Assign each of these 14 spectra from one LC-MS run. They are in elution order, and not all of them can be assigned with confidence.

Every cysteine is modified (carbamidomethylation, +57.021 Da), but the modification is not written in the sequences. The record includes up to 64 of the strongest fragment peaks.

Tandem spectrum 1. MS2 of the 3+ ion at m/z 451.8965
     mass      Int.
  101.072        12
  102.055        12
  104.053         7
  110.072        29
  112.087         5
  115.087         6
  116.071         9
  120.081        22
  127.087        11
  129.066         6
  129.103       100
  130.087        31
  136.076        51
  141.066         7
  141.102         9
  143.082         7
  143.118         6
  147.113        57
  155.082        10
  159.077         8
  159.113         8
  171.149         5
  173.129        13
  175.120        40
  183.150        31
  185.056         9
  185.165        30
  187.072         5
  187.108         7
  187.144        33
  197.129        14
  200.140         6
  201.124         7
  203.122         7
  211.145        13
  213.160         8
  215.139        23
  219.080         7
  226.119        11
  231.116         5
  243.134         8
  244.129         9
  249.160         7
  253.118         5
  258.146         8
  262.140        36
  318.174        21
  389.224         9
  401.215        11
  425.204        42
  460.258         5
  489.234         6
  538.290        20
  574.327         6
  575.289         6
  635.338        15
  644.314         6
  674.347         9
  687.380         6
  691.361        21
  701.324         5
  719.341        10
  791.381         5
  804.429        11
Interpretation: KIM(ox)ADSGPIYDK
Certainty: very strong, 99%
Also possible: none close
Monoisotopic mass: 1352.6646 Da | Error: +2.3 ppm | Protein match: Thrombospondin-1 (Thbs1, P35441) | Taxon: Mus musculus
Fragment annotation:
ion	m/z
y1-18	129.103
y1	147.113
Imm-Y	136.076
y3	425.204
y2	262.140
y1-17	130.087
y5(2+)	318.174
y4	538.290
y5	635.338
b7	719.341
y6-18	674.347
y2-18	244.129
b3	389.224
Imm-M	104.053
b5	575.289
b6-18	644.314
int PIYD	489.234
b7-18	701.324
b4	460.258

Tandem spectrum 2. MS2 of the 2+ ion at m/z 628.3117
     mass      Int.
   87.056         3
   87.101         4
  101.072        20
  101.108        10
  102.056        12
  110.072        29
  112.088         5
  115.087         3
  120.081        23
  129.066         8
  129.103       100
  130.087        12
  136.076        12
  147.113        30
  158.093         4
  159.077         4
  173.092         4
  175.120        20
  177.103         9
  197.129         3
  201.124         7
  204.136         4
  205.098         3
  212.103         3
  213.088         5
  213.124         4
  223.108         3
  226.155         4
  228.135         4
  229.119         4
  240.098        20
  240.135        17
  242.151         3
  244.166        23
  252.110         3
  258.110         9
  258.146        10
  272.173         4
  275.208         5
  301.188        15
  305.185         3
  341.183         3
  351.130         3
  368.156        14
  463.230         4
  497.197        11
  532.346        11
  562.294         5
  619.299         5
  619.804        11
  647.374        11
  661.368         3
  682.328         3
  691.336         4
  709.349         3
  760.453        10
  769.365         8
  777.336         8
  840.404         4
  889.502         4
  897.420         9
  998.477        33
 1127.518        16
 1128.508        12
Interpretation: KETGASSFLCR
Certainty: very strong, 99%
Also possible: none close
Monoisotopic mass: 1254.6027 Da | Error: +4.9 ppm
Fragment annotation:
ion	m/z
y9	998.477
Imm-F	120.081
y1	175.120
b2-18	240.135
y10	1127.518
Imm-E	102.056
parent-17(2+)	619.804
b2	258.146
a1	101.108
y8	897.420
y6	769.365
Imm-R-17	112.088
parent-18(2+)	619.299
y7	840.404
y1-17	158.093
b3-18	341.183
y5	682.328

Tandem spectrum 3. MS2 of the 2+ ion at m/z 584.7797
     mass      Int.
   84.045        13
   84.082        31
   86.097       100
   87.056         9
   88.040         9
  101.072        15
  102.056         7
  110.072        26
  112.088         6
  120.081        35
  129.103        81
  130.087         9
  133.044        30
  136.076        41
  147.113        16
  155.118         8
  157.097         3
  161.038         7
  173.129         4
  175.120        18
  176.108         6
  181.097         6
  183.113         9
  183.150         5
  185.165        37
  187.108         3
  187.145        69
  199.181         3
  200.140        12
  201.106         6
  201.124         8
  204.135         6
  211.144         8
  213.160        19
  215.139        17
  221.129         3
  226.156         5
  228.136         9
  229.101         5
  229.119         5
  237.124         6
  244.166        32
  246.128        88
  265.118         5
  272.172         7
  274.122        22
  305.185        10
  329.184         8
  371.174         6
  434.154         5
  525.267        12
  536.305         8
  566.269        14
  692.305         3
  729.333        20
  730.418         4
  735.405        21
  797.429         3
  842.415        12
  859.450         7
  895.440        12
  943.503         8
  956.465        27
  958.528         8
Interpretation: CICPLGYTGK
Certainty: very strong, 99%
Also possible: none close
Monoisotopic mass: 1167.5417 Da | Error: +2.7 ppm | Protein match: Neurogenic locus notch homolog protein 2 (Notch2, O35516) | Taxon: Mus musculus
Fragment annotation:
ion	m/z
Imm-L/I	86.097
a2	246.128
y1-18	129.103
Imm-Y	136.076
Imm-K-17	84.082
a1	133.044
b2	274.122
y7	735.405
y1	147.113
y8	895.440
y5	525.267
y3	305.185
y1-17	130.087
int ICP	371.174
y2	204.135
b3	434.154
y2-17	187.108

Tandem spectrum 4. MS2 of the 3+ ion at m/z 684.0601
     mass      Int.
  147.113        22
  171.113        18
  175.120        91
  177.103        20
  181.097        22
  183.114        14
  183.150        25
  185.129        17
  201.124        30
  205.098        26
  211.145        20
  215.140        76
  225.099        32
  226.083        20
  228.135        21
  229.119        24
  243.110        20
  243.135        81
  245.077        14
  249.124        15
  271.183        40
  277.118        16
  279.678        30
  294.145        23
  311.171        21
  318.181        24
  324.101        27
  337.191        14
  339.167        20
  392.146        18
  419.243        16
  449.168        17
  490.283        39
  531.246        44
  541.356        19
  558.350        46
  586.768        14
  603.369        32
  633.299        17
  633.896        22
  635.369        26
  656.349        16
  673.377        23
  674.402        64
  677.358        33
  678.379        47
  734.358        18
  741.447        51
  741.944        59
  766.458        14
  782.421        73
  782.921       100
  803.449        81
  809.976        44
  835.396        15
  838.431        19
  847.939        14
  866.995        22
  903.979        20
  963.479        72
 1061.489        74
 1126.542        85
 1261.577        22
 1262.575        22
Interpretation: FGLNHNTGLISILEPIRR
Certainty: strong, 90%
Also possible: none close
Monoisotopic mass: 2049.1483 Da | Error: +4.9 ppm | Protein match: FAT atypical cadherin 1 (Fat1, A0A1L1SQU7) | Taxon: Mus musculus
Fragment annotation:
ion	m/z
y1	175.120
y13(2+) iso1	741.944
y13(2+)	741.447
parent-17(3+)	678.379
y14(2+)	809.976
y4(2+)	271.183
b2	205.098
b3	318.181
y15(2+)	866.995
y11(2+)	633.896
a2	177.103
y4	541.356
y6-17	766.458

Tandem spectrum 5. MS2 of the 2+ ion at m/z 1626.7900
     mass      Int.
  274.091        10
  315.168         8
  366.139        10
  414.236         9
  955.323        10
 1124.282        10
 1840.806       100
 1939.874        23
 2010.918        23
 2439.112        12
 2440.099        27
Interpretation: VSVQLEASPAFLAVPEKEQETYCICGNGR
Certainty: weak, 60%
Also possible: anything else (weak, 40%)
Fragment annotation:
ion	m/z
y15	1840.806
y16	1939.874
y17	2010.918
b4	414.236
int SVQ	315.168

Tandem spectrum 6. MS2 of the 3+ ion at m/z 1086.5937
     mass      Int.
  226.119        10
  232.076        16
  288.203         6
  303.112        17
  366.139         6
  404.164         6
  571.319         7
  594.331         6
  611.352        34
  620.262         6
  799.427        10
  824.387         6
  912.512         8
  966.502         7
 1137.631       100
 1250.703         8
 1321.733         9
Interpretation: CAATNAAGTTQSHVLLLVQALPQISTPPEIR
Certainty: strong, 90%
Also possible: none close
Monoisotopic mass: 3256.7238 Da | Error: +10.9 ppm | Protein match: Basement membrane-specific heparan sulfate proteoglycan core protein (Hspg2, Q05793) | Taxon: Mus musculus
Fragment annotation:
ion	m/z
y10	1137.631
y5	611.352
b3	303.112
b2	232.076
y7	799.427
int PQ	226.119
y12	1321.733
y11	1250.703
y8	912.512
y5-17	594.331
y2	288.203
b4	404.164

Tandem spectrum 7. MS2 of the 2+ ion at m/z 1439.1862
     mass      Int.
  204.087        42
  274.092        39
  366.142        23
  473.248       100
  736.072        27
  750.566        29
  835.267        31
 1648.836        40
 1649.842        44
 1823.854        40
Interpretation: DANDNSPVLESSPYEAFIVENLPGGSR
Certainty: weak, 60%
Also possible: anything else (weak, 40%)
Fragment annotation:
ion	m/z
y5	473.248
y15 iso1	1649.842
y15	1648.836

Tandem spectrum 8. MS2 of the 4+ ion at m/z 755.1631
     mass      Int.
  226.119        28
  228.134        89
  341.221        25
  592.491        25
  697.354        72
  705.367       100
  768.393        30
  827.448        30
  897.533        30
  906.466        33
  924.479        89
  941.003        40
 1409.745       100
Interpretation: NIINLLGACTQGGPLYVLVEYAAKGNLR
Certainty: weak, 60%
Also possible: anything else (weak, 40%)
Fragment annotation:
ion	m/z
b14	1409.745
b2	228.134
b3	341.221

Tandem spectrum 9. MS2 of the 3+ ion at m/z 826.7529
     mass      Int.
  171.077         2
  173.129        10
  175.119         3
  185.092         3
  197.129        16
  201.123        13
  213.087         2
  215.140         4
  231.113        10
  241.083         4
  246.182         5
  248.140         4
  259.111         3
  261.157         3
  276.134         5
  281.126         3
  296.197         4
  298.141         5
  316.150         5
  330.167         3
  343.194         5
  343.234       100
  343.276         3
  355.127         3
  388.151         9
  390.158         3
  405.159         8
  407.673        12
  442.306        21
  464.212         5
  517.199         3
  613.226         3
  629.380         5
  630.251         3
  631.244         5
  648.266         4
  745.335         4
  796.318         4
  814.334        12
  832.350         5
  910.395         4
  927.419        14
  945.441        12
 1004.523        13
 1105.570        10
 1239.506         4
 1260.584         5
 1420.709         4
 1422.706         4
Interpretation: QFEENPSIISDLTGTSMWVPVK
Certainty: very strong, 99%
Also possible: none close
Monoisotopic mass: 2477.2148 Da | Error: +8.9 ppm | Protein match: GPI inositol-deacylase (Pgap1, Q3UUQ7) | Taxon: Mus musculus
Fragment annotation:
ion	m/z
y3	343.234
y4	442.306
int VP	197.129
b8-18	927.419
int SI	201.123
y9	1004.523
b7-18	814.334
b8	945.441
int SI-28	173.129
y10	1105.570
b3-17	388.151
int SMW	405.159
b5-17	631.244
b2	276.134
int ISD	316.150
b7	832.350
b11	1260.584
int ISD-18	298.141
y2	246.182
y13	1420.709
int LT	215.140
b5	648.266
a2	248.140
int VPV	296.197
b5-18	630.251
int PS	185.092
b2-17	259.111
int DLT	330.167
b4-17	517.199

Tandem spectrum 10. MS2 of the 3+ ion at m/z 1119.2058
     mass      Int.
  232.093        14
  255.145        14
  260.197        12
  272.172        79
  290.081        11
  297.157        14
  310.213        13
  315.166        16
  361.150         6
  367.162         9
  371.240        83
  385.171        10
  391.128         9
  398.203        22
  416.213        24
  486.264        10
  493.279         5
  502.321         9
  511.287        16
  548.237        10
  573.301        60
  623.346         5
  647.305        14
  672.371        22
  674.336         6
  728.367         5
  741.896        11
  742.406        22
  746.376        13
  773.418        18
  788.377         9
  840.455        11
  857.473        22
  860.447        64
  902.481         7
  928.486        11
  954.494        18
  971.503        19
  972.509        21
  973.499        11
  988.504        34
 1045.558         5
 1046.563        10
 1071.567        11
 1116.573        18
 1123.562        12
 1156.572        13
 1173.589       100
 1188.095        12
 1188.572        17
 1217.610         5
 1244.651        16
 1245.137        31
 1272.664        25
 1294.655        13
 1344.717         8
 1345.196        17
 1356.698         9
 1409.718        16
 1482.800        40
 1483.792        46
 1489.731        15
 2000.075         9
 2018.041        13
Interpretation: SGSFCETVLENAGSRPFLADFNGFSYLELK
Certainty: weak, 60%
Also possible: anything else (weak, 40%)
Fragment annotation:
ion	m/z
y22(2+)	1244.651
b3	232.093
y2	260.197
y21(2+)	1188.095
y20(2+)	1123.562
y4	502.321
b4-18	361.150
y10	1217.610

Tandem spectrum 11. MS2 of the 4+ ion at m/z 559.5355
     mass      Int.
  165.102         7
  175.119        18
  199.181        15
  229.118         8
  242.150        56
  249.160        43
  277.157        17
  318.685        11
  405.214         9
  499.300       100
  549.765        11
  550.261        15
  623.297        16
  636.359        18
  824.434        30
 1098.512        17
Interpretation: GALIYLLDMFCNSTHPQVR
Certainty: strong, 90%
Also possible: none close
Monoisotopic mass: 2234.0976 Da | Error: +6.8 ppm | Protein match: DnaJ heat shock protein family (Hsp40) member C13 (Dnajc13, D4AFX7) | Taxon: Mus musculus
Fragment annotation:
ion	m/z
y4	499.300
b3	242.150
int IY-28	249.160
y7	824.434
y1	175.119
y5	636.359
y9	1098.512
int IY	277.157
y10(2+)	623.297
y9(2+)	549.765
y5(2+)	318.685
int LD	229.118

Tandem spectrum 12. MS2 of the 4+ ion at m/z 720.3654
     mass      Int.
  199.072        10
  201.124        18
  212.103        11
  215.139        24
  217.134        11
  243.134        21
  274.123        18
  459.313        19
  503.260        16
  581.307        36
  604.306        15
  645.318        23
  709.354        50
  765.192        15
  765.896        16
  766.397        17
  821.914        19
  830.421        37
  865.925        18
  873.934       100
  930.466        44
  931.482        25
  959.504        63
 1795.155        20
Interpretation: LCLDLAADFLSELQEGSELAEDKRR
Certainty: strong, 90%
Also possible: none close
Monoisotopic mass: 2877.4178 Da | Error: +5.1 ppm | Protein match: E3 ubiquitin-protein ligase RNF213 (Rnf213, E9Q555) | Taxon: Mus musculus
Fragment annotation:
ion	m/z
y15(2+)	873.934
y12(2+)	709.354
y16(2+)	930.466
y14(2+)	830.421
int EL-28	215.139
y11(2+)	645.318
int EL	243.134
y14-17(2+)	821.914
y3	459.313
int LS	201.124
b2	274.123
y13(2+) iso1	766.397
y13(2+)	765.896

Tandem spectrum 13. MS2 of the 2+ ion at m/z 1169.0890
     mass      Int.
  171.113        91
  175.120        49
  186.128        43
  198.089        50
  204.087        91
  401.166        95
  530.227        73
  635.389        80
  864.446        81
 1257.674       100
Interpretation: VASQPTSDFFFFVNDFSILR
Certainty: strong, 90%
Also possible: none close
Monoisotopic mass: 2336.1477 Da | Error: +6.7 ppm | Protein match: Collagen alpha-1(VII) chain (Col7a1, Q63870) | Taxon: Mus musculus
Fragment annotation:
ion	m/z
y10	1257.674
int PTSD	401.166
b2	171.113
y5	635.389
y1	175.120

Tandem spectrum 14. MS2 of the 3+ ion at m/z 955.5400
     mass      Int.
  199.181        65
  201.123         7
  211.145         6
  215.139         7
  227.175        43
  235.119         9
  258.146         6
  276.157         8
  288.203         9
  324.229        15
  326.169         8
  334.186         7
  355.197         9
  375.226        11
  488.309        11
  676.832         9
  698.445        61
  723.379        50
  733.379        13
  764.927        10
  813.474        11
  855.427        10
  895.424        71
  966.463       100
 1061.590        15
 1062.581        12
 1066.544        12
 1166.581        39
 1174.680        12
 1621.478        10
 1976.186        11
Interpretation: LLSDSTCLPHVIQLLLTFDPILVEK
Certainty: strong, 90%
Also possible: none close
Monoisotopic mass: 2863.5769 Da | Error: +7.4 ppm | Protein match: DnaJ heat shock protein family (Hsp40) member C13 (Dnajc13, D4AFX7) | Taxon: Mus musculus
Fragment annotation:
ion	m/z
a2	199.181
y6	698.445
b2	227.175
y9	1061.590
int PIL	324.229
y10	1174.680
y4	488.309
y3	375.226
y7	813.474
int DPI	326.169
y2	276.157
int PHV	334.186
y2-18	258.146

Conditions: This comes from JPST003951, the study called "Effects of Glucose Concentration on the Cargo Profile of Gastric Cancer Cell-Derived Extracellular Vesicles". The biological material was derived from Mus musculus. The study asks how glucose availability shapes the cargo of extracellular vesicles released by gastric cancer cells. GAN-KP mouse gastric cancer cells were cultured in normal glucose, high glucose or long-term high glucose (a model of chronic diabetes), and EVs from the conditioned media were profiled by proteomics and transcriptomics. The sample: strain: GAN-KP gastric cancer cells; material: extracellular vesicles from conditioned medium. The proteins had been digested by trypsin. Note that the instrument was Q Exactive.